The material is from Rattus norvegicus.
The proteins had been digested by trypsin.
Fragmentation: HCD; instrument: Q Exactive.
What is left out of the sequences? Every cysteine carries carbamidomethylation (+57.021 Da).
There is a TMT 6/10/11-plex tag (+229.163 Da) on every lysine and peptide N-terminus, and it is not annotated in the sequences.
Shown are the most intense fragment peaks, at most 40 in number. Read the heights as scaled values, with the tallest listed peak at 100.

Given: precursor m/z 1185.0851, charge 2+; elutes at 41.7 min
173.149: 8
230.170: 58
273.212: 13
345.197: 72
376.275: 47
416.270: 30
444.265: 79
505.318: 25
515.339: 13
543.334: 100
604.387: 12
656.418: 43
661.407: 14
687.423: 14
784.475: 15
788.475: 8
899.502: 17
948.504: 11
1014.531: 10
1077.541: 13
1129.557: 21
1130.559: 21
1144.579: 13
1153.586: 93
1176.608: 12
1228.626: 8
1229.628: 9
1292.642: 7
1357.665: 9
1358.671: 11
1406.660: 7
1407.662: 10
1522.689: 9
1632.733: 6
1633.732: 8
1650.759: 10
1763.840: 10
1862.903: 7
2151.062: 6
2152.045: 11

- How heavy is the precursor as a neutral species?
  First m/z − 1.00728, then × 2: 2368.156 Da.

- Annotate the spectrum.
  y1: 376.275
y2: 505.318
y3: 604.387
b1: 345.197
b2: 444.265
b3: 543.334
b4: 656.418
b5: 784.475
b6: 899.502
b7: 1014.531
b8: 1129.557
b9: 1228.626
b10: 1357.665
y4-CH4SO: 687.423
y5-CH4SO: 788.475
y6-CH4SO: 948.504
y7-CH4SO: 1077.541
y8-CH4SO: 1176.608
y10-CH4SO: 1406.660
a2: 416.270
a3: 515.339
cleaved tag: 230.170
b8 isotope: 1130.559
b9 isotope: 1229.628
b10 isotope: 1358.671
y10-CH4SO isotope: 1407.662

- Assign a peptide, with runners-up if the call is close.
  DVVIQDDDVECTM(ox)VEK
Match probability: 99%

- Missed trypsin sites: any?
  No site was missed.